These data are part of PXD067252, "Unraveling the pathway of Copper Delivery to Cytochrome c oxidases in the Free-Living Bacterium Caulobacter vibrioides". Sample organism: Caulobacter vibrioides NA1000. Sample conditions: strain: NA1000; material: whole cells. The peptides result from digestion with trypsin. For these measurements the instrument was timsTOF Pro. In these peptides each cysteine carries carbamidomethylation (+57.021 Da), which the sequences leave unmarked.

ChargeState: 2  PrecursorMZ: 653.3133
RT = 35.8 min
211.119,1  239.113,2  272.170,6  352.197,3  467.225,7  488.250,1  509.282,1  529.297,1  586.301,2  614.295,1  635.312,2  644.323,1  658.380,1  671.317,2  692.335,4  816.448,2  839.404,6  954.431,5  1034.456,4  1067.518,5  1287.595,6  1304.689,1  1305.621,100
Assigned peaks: no ion series assigned
Best candidate: no peptide assigned
Precursor neutral mass: 1304.612 Da